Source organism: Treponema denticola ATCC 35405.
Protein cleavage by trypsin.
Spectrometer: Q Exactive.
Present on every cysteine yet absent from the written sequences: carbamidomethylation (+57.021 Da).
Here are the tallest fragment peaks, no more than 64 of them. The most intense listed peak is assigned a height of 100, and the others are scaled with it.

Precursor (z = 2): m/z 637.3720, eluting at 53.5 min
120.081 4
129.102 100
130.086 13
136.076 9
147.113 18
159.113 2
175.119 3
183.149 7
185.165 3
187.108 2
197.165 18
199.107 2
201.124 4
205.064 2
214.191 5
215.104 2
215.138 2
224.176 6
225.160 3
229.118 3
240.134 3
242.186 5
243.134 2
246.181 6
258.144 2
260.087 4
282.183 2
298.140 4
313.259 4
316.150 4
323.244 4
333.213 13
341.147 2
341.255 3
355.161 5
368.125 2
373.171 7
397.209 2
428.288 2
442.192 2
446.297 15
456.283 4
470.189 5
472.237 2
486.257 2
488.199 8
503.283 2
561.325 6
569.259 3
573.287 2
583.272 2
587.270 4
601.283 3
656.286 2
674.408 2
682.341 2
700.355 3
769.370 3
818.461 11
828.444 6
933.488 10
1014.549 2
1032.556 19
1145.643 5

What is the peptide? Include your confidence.
KIVDGSLDLSVK (confident, 99%)

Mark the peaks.
129.102 (y1-H2O), 1032.556 (y10), 147.113 (y1), 446.297 (y4), 333.213 (y3), 130.086 (y1-NH3), 818.461 (y8), 933.488 (y9), 373.171 (int. DGSL), 246.181 (y2), 224.176 (b2-H2O), 828.444 (b8), 561.325 (y5), 214.191 (a2), 242.186 (b2), 1145.643 (y11), 298.140 (int. SLD-H2O), 323.244 (b3-H2O), 316.150 (int. SLD), 260.087 (int. DGS), 456.283 (b4), 313.259 (a3), 341.255 (b3), 225.160 (b2-NH3), 240.134 (int. GSL-H2O), 258.144 (int. GSL), 428.288 (y4-H2O), 674.408 (y6), 1014.549 (y10-H2O)